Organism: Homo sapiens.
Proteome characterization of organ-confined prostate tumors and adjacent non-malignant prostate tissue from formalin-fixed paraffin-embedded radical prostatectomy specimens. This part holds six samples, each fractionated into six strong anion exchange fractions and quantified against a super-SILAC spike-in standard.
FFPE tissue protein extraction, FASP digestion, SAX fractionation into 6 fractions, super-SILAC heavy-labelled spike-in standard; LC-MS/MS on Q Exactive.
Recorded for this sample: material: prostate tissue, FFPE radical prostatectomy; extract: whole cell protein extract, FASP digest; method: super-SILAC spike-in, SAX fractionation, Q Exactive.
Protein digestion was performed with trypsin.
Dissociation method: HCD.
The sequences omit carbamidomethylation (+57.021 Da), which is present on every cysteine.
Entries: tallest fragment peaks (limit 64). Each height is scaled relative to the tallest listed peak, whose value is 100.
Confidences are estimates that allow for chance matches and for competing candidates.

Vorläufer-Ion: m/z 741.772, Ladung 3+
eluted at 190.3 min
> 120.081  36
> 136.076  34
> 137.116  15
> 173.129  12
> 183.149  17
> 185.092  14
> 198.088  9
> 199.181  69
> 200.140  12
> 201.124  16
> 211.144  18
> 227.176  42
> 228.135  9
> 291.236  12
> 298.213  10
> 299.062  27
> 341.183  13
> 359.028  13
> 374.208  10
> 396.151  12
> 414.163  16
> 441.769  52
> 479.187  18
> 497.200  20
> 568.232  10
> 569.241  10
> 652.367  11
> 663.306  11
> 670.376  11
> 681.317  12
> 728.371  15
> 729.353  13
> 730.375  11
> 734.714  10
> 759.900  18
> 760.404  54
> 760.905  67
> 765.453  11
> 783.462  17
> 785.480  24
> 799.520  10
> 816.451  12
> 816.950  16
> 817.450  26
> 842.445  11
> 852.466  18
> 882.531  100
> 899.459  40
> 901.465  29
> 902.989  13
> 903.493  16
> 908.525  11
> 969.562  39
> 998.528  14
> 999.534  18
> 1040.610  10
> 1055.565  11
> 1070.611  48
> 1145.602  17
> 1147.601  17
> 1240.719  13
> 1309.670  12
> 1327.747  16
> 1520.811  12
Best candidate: LIASSPTLISGITSPPLLDSIK (99%)
Formula: C101H175N23O32; Calculated mass: 2222.2774 Da; Matched intensity: 35%; Organism: Homo sapiens; Observed mass: 2222.294 Da; Order not fixed by the main ion series: S4-T7, G11-I12, P16-K22
Annotation:
  199.181 a2
  227.176 b2
  298.213 b3
  441.769 y8(2+)
  652.367 b7-H2O
  670.376 b7
  765.453 b8-H2O
  783.462 b8
  785.480 y7
  882.531 y8
  969.562 y9
  1070.611 y10
  1240.719 y12
  1327.747 y13